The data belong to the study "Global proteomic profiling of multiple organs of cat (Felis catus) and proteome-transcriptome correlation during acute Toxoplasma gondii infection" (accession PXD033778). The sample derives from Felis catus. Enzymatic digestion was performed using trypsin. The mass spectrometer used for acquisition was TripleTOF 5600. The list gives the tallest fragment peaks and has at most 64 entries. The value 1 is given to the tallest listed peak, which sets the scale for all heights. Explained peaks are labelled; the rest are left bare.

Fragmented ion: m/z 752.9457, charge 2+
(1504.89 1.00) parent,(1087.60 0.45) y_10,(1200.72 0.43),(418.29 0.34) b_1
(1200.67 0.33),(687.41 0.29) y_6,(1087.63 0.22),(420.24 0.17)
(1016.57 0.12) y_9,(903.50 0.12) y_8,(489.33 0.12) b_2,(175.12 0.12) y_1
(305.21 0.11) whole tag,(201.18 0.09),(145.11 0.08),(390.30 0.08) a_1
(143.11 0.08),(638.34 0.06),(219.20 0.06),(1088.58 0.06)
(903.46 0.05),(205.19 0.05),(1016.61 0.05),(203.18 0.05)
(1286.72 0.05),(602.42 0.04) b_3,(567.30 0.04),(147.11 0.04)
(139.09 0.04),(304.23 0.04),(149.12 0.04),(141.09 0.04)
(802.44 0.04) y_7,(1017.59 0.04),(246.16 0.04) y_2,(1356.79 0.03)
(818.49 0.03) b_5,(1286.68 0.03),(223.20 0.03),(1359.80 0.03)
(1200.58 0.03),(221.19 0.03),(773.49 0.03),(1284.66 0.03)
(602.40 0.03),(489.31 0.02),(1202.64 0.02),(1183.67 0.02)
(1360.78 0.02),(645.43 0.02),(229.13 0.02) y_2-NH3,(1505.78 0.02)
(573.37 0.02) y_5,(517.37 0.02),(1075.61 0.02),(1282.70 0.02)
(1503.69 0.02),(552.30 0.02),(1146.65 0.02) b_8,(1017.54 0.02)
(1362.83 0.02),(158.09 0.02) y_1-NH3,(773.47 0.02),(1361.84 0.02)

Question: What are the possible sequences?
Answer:
* [+304.2054]-IALTDNTLIAR (99%)